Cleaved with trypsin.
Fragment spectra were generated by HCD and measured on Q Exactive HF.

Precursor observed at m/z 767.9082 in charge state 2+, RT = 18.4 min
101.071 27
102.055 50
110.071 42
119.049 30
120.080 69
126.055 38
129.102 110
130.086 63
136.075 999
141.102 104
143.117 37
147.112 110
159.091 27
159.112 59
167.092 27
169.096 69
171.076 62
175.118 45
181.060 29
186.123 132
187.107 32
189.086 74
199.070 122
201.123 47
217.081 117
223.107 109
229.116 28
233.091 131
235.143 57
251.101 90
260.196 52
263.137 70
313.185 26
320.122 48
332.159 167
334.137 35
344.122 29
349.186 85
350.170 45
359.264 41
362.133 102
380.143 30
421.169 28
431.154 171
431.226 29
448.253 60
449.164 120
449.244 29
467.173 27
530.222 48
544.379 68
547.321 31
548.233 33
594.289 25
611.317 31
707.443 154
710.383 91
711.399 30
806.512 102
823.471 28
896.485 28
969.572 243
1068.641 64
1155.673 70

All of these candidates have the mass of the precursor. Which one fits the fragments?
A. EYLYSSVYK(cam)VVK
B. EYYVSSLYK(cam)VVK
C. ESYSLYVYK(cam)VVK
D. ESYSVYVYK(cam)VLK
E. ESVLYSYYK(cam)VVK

D, which is ESYSVYVYK(cam)VLK.

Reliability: 0.90
Annotation:
147.112,y1
260.196,y2
359.264,y3
544.379,y4
707.443,y5
806.512,y6
969.572,y7
1068.641,y8
1155.673,y9
217.081,b2
380.143,b3
467.173,b4
129.102,y1-H2O
130.086,y1-NH3
199.070,b2-H2O
362.133,b3-H2O
449.164,b4-H2O
548.233,b5-H2O
102.055,a1
189.086,a2
159.112,int. SV-CO
169.096,int. SV-H2O
187.107,int. SV
223.107,int. SY-CO
233.091,int. SY-H2O
235.143,int. VY-CO
251.101,int. SY
263.137,int. VY
332.159,int. YSV-H2O
349.186,int. YK(cam)
350.170,int. YSV
448.253,int. VYK(cam)
547.321,int. VYK(cam)V
611.317,int. YVYK(cam)
136.075,Imm-Y